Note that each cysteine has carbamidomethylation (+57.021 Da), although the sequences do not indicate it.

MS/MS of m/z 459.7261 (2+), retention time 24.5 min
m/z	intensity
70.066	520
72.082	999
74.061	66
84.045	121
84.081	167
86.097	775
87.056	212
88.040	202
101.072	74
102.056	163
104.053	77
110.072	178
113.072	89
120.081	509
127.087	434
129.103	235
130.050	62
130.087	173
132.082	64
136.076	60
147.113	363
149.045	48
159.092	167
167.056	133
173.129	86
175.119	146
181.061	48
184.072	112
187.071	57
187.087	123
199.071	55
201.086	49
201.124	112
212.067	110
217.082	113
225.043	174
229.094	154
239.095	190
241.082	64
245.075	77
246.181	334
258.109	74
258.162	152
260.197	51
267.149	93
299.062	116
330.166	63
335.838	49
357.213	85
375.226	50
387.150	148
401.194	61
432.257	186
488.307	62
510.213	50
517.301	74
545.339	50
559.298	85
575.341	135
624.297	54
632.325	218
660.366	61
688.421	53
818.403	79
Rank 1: EDEVADLK
Chance of being right: 0.85
Alternative assignments: n/a
Modified residues: none
Error: +3.8 ppm
Intensity explained: 36%
Bond coverage: 5 of 7
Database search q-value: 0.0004
Observed mass: 917.438 Da
Order not fixed by the main ion series: E1-D2, V4-A5
Ion assignments:
  72.082 imm(V)
  86.097 imm(L/I)
  147.113 y1
  129.103 y1-H2O
  88.040 imm(D)
  130.087 y1-NH3
  84.081 imm(K-NH3)
  102.056 a1
  84.045 imm(E-H2O)
  217.082 a2
  357.213 y3-H2O
  245.075 b2
  260.197 y2
  375.226 y3
  545.339 y5

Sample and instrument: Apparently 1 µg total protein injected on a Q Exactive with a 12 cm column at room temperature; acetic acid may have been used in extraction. The proteins were cleaved with trypsin. Precursors were fragmented using HCD.